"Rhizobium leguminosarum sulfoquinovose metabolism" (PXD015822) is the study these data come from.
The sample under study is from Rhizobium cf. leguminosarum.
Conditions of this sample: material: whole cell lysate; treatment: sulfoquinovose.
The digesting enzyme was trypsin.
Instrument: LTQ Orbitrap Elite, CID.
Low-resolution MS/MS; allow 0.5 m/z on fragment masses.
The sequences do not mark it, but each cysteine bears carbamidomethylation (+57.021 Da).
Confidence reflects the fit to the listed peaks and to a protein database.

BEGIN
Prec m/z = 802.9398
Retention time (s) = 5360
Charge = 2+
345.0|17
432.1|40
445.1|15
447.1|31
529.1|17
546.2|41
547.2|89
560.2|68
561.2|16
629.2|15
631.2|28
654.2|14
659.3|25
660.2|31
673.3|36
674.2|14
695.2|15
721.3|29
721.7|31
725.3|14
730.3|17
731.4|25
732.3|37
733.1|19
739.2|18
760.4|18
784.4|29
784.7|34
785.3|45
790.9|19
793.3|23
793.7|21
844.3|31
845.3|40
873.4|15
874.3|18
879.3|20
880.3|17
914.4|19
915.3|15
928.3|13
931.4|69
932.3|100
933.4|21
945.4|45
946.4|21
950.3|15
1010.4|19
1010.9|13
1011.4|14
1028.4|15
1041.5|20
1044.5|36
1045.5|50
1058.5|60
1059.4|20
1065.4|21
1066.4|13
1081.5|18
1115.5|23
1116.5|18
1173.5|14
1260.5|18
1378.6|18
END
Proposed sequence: IIDFALSNALNSGIR isolated at M+1 (90%); alternatively FEGKVVAITGGGSGIGR (5%)
Different peptides fit this precursor.
Modified residues: none | Matched intensity: 41% | Order taken from the database: I1-F4, G13-R15
Peaks accounted for for the first candidate: [(345.0, "y3"), (432.1, "y4"), (546.2, "y5"), (659.3, "y6"), (730.3, "y7"), (844.3, "y8"), (931.4, "y9"), (1044.5, "y10"), (1115.5, "y11"), (560.2, "b5"), (673.3, "b6"), (760.4, "b7"), (874.3, "b8"), (945.4, "b9"), (1058.5, "b10"), (914.4, "y9-17"), (928.3, "b9-17"), (1041.5, "b10-17"), (793.3, "precursor-18^2"), (561.2, "b5 13C"), (674.2, "b6 13C"), (946.4, "b9 13C"), (1059.4, "b10 13C"), (1116.5, "y11 13C")]